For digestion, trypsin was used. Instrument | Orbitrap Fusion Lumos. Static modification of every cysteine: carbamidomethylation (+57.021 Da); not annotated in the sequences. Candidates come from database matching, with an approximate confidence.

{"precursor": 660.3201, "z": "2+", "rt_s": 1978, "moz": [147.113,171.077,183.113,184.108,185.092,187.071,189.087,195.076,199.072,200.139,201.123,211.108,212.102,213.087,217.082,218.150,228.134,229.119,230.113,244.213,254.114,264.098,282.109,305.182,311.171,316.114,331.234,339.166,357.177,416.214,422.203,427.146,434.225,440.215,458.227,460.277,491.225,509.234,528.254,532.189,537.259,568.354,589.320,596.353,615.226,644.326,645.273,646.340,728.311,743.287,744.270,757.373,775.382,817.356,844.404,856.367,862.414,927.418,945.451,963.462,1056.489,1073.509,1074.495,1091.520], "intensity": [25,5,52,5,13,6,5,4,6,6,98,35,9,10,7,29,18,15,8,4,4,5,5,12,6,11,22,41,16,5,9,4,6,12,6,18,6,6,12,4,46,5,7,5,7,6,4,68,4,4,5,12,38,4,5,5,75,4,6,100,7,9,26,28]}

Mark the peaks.
147.113: y1; 171.077: internal TS-H2O; 187.071: internal EG; 189.087: internal TS; 199.072: internal SE-H2O; 200.139: y2-H2O; 201.123: a2; 211.108: b2-H2O; 212.102: internal QT-H2O; 217.082: internal SE; 218.150: y2; 228.134: internal VQ; 229.119: b2; 230.113: internal QT; 316.114: internal EGE; 331.234: y3; 339.166: b3-H2O; 357.177: b3; 416.214: internal VQTS; 440.215: b4-H2O; 458.227: b4; 460.277: y4; 537.259: y10-H2O^2; 589.320: y5; 646.340: y6; 757.373: y7-H2O; 775.382: y7; 844.404: y8-H2O; 862.414: y8; 945.451: y9-H2O; 963.462: y9; 1073.509: y10-H2O; 1074.495: y10-NH3; 1091.520: y10

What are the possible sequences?
  EVQTSEGEELAK (high)

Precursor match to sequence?
The m/z should be 660.3199 in theory, so the error is +0.3 ppm.